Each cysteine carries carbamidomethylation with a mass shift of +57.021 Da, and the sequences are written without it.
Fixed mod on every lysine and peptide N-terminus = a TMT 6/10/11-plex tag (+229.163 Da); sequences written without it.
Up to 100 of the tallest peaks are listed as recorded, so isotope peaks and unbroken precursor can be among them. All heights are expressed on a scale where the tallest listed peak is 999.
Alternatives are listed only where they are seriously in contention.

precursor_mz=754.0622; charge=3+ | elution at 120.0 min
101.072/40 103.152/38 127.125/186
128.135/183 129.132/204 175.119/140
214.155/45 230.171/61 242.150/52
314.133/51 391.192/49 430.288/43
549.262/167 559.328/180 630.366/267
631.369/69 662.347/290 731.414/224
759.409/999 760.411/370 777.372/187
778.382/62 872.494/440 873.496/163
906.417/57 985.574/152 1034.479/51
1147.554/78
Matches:
1) SLEAEILQLQEDLASSER, 0.99
Mods: only the fixed ones
Elemental formula: C93[13C]4H163N24[15N]O36
Monoisotopic mass: 2259.1797 Da
Precursor error: -6.6 ppm
Share of listed intensity explained: 98%
Cleavages seen: 14 of 17
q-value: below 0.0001
Protein: Myosin-10 isoform X1 (myh10, A0A8M3BA62)
Residues: 1725-1742
Taxon: Danio rerio
Residues whose order the peaks leave open: S1-L2, A14-S15, S16-E17
Peak annotations: {"101.072": "imm. Q", "127.125": "tag reporter", "128.135": "tag reporter", "129.132": "tag reporter", "175.119": "y1", "214.155": "int. LQ-CO", "230.171": "cleaved tag", "242.150": "int. LQ", "391.192": "y3", "430.288": "b2", "549.262": "y5", "559.328": "b3", "630.366": "b4", "631.369": "b4 isotope", "662.347": "y6", "731.414": "a5", "759.409": "b5", "760.411": "b5 isotope", "777.372": "y7", "778.382": "y7 isotope", "872.494": "b6", "873.496": "b6 isotope", "906.417": "y8", "985.574": "b7", "1034.479": "y9", "1147.554": "y10"}

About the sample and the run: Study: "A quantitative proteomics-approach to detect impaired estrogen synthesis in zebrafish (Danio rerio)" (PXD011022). Organism: Danio rerio. Sample conditions: material: testis; time: 21 days exposure. Proteins were proteolysed with trypsin. Mass spectrometer used: Q Exactive.